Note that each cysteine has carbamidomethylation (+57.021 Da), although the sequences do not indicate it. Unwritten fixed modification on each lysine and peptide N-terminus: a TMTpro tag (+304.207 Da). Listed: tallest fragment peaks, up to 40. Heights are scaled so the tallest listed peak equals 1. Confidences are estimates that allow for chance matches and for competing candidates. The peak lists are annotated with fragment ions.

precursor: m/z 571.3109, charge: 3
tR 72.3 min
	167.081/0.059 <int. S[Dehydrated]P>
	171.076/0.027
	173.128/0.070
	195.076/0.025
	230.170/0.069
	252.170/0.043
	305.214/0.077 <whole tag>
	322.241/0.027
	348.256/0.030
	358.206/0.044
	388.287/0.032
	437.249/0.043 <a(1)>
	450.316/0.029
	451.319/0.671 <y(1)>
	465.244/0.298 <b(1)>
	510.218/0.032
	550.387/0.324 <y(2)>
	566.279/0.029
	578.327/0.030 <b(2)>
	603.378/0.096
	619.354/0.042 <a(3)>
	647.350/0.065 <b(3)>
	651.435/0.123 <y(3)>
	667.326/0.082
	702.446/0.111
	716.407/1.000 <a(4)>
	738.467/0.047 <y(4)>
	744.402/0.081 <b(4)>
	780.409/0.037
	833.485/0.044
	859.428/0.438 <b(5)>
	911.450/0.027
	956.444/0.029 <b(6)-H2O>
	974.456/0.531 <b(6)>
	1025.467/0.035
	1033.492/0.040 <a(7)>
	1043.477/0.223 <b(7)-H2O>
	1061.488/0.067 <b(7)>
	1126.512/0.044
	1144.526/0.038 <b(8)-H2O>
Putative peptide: CLS[Dehydrated]PDDSTVK 0.80 or CLSPD[Dehydrated]DSTVK 0.10
Too few site-determining ions to place the modification firmly.
Precursor neutral mass: 1710.911 Da

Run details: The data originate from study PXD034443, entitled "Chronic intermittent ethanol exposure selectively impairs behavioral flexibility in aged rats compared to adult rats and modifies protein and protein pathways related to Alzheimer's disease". Species of origin: Rattus norvegicus. Hippocampus homogenized in 8 M urea/HEPES by sonication, reduced with TCEP, alkylated with iodoacetamide, trypsin digested; TMTpro labelled, fractionated, phosphopeptides enriched for phospho runs; analysed on Q Exactive HF. Digestion of the proteins employed trypsin. The mass spectrometer was Q Exactive HF.